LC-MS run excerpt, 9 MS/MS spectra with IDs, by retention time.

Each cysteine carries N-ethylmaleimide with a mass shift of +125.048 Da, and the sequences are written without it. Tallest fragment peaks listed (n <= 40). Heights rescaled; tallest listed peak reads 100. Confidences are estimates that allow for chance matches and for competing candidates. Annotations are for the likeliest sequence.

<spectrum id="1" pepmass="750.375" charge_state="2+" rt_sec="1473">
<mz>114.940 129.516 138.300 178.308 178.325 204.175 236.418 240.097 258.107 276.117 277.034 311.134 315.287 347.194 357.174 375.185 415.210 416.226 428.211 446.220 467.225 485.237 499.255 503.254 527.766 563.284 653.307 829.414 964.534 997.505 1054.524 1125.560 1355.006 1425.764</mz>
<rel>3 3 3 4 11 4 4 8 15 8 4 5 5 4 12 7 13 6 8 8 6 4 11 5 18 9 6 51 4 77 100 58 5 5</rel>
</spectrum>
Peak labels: y11 1054.524 | y12 1125.560 | y8 829.414 | y11(2+) 527.766 | b3-H2O 258.107 | y8(2+) 415.210 | b4-H2O 357.174 | y10(2+) 499.255 | y12(2+) 563.284 | b3 276.117 | b5-H2O 428.211 | b5 446.220 | b4 375.185 | y4 416.226 | a4 347.194 | b6-H2O 485.237
Putative peptide: SSTVAGPAPTQSPGSR
ID confidence: 90%
Other contenders: none found
Modified residues: none
Chemical formula: C61H102N20O24
Observed mass: 1498.735 Da

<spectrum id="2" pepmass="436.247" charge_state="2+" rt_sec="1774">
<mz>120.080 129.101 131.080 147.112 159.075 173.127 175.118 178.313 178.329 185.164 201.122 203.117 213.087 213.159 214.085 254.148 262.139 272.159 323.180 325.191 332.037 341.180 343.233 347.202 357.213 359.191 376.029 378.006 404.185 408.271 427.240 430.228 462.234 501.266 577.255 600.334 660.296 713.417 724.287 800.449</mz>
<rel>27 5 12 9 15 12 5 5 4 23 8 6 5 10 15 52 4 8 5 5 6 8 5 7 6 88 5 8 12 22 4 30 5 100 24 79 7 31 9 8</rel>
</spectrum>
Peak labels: y5 501.266 | y3 359.191 | y6 600.334 | b3-H2O 254.148 | y7 713.417 | y4 430.228 | int. LV-CO 185.164 | b2 159.075 | a2 131.080 | int. SL-CO 173.127 | int. LV 213.159 | y1 147.112 | b3 272.159 | y3-H2O 341.180 | y8 800.449 | int. SL 201.122 | y7(2+) 357.213 | y1-H2O 129.101 | int. PD 213.087 | y2 262.139 | precursor-H2O(2+) 427.240
Putative peptide: ASLVAAPDK
ID confidence: 99%
Other contenders: none found
Modified residues: none
Chemical formula: C38H66N10O13
Observed mass: 870.479 Da

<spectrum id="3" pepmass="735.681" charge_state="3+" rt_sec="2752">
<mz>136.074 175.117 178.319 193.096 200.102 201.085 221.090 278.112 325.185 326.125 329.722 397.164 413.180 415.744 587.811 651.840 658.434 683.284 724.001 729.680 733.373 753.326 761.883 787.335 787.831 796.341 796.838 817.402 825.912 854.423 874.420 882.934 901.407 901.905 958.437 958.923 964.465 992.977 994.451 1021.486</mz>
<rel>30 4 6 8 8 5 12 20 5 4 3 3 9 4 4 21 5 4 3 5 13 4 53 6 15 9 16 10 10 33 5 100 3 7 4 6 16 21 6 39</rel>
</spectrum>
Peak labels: y18(2+) 882.934 | y15(2+) 761.883 | y21(2+) 1021.486 | y17(2+) 854.423 | Imm-Y 136.074 | y13(2+) 651.840 | y20(2+) 992.977 | b3 278.112 | y19(2+) 964.465 | y14(2+) 733.373 | b2 221.090 | y16(2+) 825.912 | y16-NH3(2+) 817.402 | a2 193.096 | y5 658.434 | y18-NH3(2+) 874.420 | precursor-H2O(3+) 729.680 | y11(2+) 587.811 | y1 175.117 | b7 683.284 | y7(2+) 415.744 | y5(2+) 329.722
Putative peptide: YGGYGGQGYGASAGEGDTLLRR
ID confidence: 99%
Other contenders: none found
Modified residues: none
Chemical formula: C94H141N29O33
Observed mass: 2204.021 Da

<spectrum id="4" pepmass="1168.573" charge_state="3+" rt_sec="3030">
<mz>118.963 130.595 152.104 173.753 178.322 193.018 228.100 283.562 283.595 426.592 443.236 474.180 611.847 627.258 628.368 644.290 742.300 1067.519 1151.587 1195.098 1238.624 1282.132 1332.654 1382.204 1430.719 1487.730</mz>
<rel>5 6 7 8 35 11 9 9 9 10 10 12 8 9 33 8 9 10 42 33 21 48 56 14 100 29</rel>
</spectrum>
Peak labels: y30(2+) 1430.719 | y28(2+) 1332.654 | y27(2+) 1282.132 | y24(2+) 1151.587 | y25(2+) 1195.098 | y6 628.368 | y31(2+) 1487.730 | y26(2+) 1238.624 | y29(2+) 1382.204 | int. TEEN 474.180 | b6-NH3 627.258 | b6 644.290
Putative peptide: AVTEENPVTSSSPAARPPSSSFASTSASTAPPSVTK
ID confidence: 90%
Other contenders: none found
Modified residues: none
Chemical formula: C148H239N41O57
Observed mass: 3502.697 Da

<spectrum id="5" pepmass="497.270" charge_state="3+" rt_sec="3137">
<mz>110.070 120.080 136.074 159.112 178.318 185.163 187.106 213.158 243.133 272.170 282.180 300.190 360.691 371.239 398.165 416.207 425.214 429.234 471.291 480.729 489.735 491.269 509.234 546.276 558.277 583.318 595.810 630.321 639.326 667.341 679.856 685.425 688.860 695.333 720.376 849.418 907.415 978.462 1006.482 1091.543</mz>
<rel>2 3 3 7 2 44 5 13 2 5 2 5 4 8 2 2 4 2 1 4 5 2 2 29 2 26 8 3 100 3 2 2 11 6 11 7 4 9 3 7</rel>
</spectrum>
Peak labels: y11(2+) 639.326 | a2 185.163 | y9(2+) 546.276 | y5 583.318 | b2 213.158 | y12(2+) 688.860 | y6 720.376 | y8 978.462 | y3 371.239 | y10(2+) 595.810 | y7 849.418 | int. VS-CO 159.112 | y9 1091.543 | y2 272.170 | y8(2+) 489.735 | int. VS 187.106 | b3 300.190 | y6(2+) 360.691 | y8-H2O(2+) 480.729 | y7(2+) 425.214 | y11-H2O(2+) 630.321 | Imm-H 110.070 | int. SVLE 429.234 | b3-H2O 282.180 | y12-H2O(2+) 679.856 | int. LE 243.133 | precursor-H2O(3+) 491.269 | int. LEEH 509.234 | y7-H2O(2+) 416.207
Putative peptide: LVSVLEEHPDVPR
ID confidence: 99%
Other contenders: none found
Modified residues: none
Chemical formula: C66H108N18O21
Observed mass: 1488.788 Da

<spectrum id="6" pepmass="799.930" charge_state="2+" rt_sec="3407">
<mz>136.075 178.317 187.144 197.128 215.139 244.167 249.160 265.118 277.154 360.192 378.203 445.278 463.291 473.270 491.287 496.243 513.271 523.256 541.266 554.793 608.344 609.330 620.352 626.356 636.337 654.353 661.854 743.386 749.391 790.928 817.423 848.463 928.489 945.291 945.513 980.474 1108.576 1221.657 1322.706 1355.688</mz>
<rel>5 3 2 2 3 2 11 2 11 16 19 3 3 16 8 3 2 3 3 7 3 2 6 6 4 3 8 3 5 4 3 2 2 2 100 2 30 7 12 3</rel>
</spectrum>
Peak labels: y8 945.513 | y9 1108.576 | b3 378.203 | b3-H2O 360.192 | y11 1322.706 | a2 249.160 | b2 277.154 | b4 491.287 | y11(2+) 661.854 | y10 1221.657 | y9(2+) 554.793 | y5 620.352 | a5 626.356 | y6 749.391 | Imm-Y 136.075 | b5-H2O 636.337 | precursor-H2O(2+) 790.928 | int. YTLY 541.266 | b11 1355.688 | a4 463.291 | int. TL 215.139 | b5 654.353 | y12(2+) 743.386 | y8-NH3 928.489 | y7 848.463 | int. TL-CO 187.144 | y2 244.167 | int. PV 197.128 | int. YT 265.118
Putative peptide: LYTLYPVEGYRPK
ID confidence: 99%
Other contenders: none found
Modified residues: none
Chemical formula: C77H115N17O20
Observed mass: 1597.845 Da

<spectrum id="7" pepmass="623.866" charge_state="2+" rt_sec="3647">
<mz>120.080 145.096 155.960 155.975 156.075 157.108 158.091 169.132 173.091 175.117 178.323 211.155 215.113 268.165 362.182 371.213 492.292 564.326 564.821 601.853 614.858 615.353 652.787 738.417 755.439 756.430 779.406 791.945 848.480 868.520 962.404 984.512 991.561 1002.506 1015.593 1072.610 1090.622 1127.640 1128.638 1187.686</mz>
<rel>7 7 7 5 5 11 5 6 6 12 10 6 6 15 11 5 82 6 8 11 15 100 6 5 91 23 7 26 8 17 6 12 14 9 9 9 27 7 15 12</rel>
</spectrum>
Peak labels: precursor-NH3(2+) 615.353 | b7 755.439 | y4 492.292 | y10 1090.622 | b8 868.520 | precursor-H2O(2+) 614.858 | y9 991.561 | y1 175.117 | y3-NH3 362.182 | y1-H2O 157.108 | b10 1072.610 | b9 1015.593 | Imm-F 120.080 | int. AT-CO 145.096 | y7 779.406 | y2-NH3 215.113 | int. AT 173.091 | b7-NH3 738.417 | y1-NH3 158.091
Putative peptide: RVLVATDIFGR
ID confidence: 99%
Other contenders: none found
Modified residues: none
Chemical formula: C56H95N17O15
Observed mass: 1245.717 Da

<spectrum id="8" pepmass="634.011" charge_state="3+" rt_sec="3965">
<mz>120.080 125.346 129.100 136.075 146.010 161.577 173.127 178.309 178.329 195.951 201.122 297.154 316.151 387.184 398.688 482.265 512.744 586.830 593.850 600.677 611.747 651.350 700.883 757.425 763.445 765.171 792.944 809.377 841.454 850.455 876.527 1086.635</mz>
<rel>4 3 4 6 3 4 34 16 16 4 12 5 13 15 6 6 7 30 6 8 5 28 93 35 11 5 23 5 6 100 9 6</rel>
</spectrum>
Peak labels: y16(2+) 850.455 | y13(2+) 700.883 | y14(2+) 757.425 | a2 173.127 | y11(2+) 586.830 | y12(2+) 651.350 | y15(2+) 792.944 | b4 387.184 | b3 316.151 | b2 201.122 | y16-H2O(2+) 841.454 | b5-H2O 482.265
Putative peptide: SLDAIVEGVTNGSQVRVR
ID confidence: 90%
Other contenders: none found
Modified residues: none
Chemical formula: C79H138N26O28
Observed mass: 1899.011 Da

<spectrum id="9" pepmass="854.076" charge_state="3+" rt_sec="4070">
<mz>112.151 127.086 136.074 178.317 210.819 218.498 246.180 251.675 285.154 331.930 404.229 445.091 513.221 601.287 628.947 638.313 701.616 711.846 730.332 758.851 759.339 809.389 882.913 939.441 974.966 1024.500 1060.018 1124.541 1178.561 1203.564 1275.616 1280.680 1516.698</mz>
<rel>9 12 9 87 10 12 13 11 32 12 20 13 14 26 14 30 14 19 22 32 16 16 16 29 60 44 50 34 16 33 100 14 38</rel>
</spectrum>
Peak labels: y17(2+) 974.966 | y19(2+) 1060.018 | y18(2+) 1024.500 | y13 1516.698 | y20(2+) 1124.541 | y22(2+) 1203.564 | y13(2+) 758.851 | y16(2+) 939.441 | y15(2+) 882.913 | y7-H2O 759.339 | b6 513.221 | y2 246.180 | a2 127.086 | Imm-Y 136.074
Putative peptide: GPSAEAVALFTPHNVEYGEDTEVK
ID confidence: 90%
Other contenders: none found
Modified residues: none
Chemical formula: C113H170N28O40
Protein: Timeless protein-domain containing protein (FGENESH: predicted gene_8.120, A0A0K3CFC2)
Observed mass: 2559.206 Da

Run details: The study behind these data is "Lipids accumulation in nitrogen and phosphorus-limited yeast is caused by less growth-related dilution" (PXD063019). The study covers Yarrowia lipolytica and Rhodotorula toruloides. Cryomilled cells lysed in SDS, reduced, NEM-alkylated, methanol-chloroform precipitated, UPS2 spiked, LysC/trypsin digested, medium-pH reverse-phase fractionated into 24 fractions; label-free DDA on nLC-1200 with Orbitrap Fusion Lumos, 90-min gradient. The sample: strain: IFO0880; material: cells; method: label-free data-dependent acquisition, Orbitrap Fusion Lumos. Proteins were cut into peptides with trypsin. Ion dissociation was performed by HCD.